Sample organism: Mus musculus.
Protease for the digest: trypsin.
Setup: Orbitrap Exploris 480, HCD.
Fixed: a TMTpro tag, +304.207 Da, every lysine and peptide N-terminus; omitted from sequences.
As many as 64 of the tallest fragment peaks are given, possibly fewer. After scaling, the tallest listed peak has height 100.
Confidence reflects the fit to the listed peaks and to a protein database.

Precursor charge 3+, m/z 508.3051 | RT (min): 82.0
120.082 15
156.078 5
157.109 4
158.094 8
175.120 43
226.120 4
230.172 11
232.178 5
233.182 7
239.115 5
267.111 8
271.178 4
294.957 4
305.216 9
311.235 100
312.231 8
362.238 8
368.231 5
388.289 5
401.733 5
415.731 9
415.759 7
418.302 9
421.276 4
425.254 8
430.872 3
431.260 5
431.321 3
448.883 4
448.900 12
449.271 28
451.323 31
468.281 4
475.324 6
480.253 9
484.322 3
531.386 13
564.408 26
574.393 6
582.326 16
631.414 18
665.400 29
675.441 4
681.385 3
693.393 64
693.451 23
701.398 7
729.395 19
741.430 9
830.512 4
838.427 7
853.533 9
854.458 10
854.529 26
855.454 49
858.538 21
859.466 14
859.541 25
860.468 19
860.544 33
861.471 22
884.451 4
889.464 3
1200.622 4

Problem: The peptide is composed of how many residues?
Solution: It has 8 residues.

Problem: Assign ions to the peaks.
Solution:
- y1, 451.323
- y2, 564.408
- y3, 693.451
- y4, 830.512
- y4²⁺, 415.759
- b1, 362.238
- b2, 449.271
- b4, 693.393
- b5²⁺, 415.731
- b6²⁺, 480.253
- y3-H2O, 675.441
- b2-H2O, 431.260
- a2, 421.276
- a4, 665.400
- Imm-F, 120.082
- tag ion, 305.216

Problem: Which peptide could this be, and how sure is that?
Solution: GSPFHELK, 99%

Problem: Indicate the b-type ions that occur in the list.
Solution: b1, b2, b4, b5 and b6.

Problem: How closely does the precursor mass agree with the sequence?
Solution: +8.8 ppm, based on a calculated m/z of 508.3006.

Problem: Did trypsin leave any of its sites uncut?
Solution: None present.